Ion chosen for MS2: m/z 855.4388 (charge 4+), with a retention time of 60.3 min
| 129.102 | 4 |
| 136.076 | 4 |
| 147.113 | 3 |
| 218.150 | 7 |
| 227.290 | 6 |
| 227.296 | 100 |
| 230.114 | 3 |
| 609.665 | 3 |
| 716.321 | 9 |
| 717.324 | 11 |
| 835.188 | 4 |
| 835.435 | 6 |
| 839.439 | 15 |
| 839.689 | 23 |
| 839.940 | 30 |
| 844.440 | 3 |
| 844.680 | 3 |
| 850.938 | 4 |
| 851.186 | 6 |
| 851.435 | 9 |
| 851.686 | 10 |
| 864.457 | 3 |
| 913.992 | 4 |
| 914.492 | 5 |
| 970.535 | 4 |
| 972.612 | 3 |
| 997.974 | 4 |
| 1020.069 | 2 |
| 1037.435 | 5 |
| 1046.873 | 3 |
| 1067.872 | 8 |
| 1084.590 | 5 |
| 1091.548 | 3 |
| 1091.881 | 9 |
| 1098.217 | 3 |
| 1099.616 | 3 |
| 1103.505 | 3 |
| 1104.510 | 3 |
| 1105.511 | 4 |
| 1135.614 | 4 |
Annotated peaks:
147.113	y(1) +K
218.150	y(2) +A
1037.435	y(8)
1099.616	b(9)
864.457	b(14)^2+
913.992	b(15)^2+ +V
609.665	b(15)^3+
970.535	b(16)^2+ +L
1020.069	b(17)^2+ +V
1084.590	b(18)^2+ +E
1067.872	b(26)^3+
1091.548	b(27)^3+ +A
129.102	y(1)-H2O
839.439	precursor-CH4SO^4+
850.938	precursor-H2O^4+
851.186	precursor-NH3^4+
136.076	imm. Y
839.689	precursor-CH4SO^4+ isotope
839.940	precursor-CH4SO^4+ 2nd isotope
851.435	precursor-NH3^4+ isotope
851.686	precursor-NH3^4+ 2nd isotope
914.492	b(15)^2+ isotope
1091.881	b(27)^3+ isotope
Hits:
1. LERPVIYIDQTRENVLVETLNHEM(ox)YEAK - probable
Modifications: oxidation on M24
Formula: C150H240N40O49S
Calculated mass: 3417.7239 Da
Precursor error: +0.7 ppm
Matched intensity: 50%
Backbone bonds with an ion: 9 of 27
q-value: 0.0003
Protein: Amine oxidase [flavin-containing] B (MAOB, P27338)
Protein's organism: Homo sapiens
Order not fixed by the main ion series: L1-D9, Q10-N14, T19-L20, N21-E26

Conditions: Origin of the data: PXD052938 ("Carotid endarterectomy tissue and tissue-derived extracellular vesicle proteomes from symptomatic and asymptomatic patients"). Sample from Homo sapiens. Digestion protease: trypsin. The instrument was Orbitrap Exploris 480, and the fragmentation method was HCD.